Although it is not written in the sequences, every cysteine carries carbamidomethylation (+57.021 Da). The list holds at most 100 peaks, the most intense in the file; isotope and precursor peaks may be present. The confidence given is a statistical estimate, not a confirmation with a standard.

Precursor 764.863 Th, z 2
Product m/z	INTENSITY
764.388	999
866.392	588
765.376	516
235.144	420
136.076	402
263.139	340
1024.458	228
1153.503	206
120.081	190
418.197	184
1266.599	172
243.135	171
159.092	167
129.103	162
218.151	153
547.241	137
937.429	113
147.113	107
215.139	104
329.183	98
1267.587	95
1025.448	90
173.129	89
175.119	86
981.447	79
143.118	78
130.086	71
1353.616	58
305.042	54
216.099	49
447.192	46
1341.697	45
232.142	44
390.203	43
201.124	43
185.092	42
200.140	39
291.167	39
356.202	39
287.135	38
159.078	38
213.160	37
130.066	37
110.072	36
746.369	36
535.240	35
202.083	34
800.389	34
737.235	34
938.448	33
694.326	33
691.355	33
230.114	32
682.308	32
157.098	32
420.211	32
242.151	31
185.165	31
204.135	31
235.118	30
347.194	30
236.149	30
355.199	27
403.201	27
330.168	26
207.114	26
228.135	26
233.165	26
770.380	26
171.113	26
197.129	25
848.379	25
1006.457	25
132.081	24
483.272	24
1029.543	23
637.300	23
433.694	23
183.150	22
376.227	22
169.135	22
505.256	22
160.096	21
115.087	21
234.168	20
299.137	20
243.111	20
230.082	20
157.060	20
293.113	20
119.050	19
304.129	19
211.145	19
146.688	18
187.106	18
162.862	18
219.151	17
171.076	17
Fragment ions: y_8 = 866.392 | a_2 = 235.144 | Imm-Y = 136.076 | b_2 = 263.139 | y_10 = 1024.458 | y_11 = 1153.503 | Imm-F = 120.081 | y_12 = 1266.599 | int. LE = 243.135 | y_1-H2O = 129.103 | y_9 = 937.429 | y_1 = 147.113 | int. LE-CO = 215.139 | y_1-NH3 = 130.086 | int. PSFD = 447.192 | int. PS = 185.092 | y_3 = 291.167 | int. SA = 159.078 | int. VL = 213.160 | y_5 = 535.240 | y_6 = 682.308 | int. PS-CO = 157.098 | y_4 = 420.211 | int. VL-CO = 185.165 | y_2 = 204.135 | a_2+i = 236.149 | int. APSF = 403.201 | int. LES = 330.168 | y_8-H2O = 848.379 | y_10-H2O = 1006.457 | y_8^2 = 433.694 | b_3 = 376.227 | y_2-NH3 = 187.106
Sequence: YVLESAPSFDESGK
Chance of being right: 0.99
Also possible: none close
Modifications: none | Chemical formula: C68H101N15O25 | Calculated mass: 1527.7093 Da | Intensity explained: 47% | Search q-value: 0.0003 | From protein: UDP-glucose:glycoprotein glucosyltransferase (SMACR_03536, A0A8S9A3Y6) | Residues: 963-976 | Observed mass: 1527.711 Da | Residues the ladder does not order: Y1-V2, P7-S8

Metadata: Origin (species): Sordaria macrospora. Experimental condition: material: mycelium; medium: biomalt maize medium (BMM), liquid; time: 3 days growth; extract: anti-TagRFP-T pulldown, in-gel tryptic digest. Proteolysis: trypsin. Instrument = Q Exactive HF. Note that fragments of known charge are reported as if singly charged.